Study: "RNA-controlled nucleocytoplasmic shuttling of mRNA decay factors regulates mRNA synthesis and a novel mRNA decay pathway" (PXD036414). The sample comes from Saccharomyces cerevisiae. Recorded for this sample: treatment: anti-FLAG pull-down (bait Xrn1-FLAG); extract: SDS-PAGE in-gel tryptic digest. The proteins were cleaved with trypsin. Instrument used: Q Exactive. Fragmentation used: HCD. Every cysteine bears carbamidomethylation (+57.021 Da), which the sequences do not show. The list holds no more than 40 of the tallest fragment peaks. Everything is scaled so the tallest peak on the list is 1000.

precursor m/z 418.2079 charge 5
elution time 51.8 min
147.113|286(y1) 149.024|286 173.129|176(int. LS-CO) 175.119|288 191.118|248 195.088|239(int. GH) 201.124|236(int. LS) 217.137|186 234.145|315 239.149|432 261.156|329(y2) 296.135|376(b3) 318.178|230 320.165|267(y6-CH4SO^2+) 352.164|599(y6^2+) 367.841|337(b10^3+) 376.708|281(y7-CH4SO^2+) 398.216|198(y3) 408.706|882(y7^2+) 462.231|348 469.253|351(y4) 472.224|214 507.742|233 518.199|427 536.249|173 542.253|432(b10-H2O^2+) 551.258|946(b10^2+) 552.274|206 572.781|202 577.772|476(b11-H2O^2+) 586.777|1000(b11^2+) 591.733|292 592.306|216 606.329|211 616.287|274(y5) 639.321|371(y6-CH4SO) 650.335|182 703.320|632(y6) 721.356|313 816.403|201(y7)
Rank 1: TGHITTHHTDAVLSM[Oxidation]AHNK
Conf.: high
Mods: oxidation on M15
Formula: C87H139N29O29S
Mass error: +0.8 ppm
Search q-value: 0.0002
Source protein: Periodic tryptophan protein 1 (PWP1, P21304)
Observed mass: 2086.003 Da
Residues the ladder does not order: T1-H3, I4-D10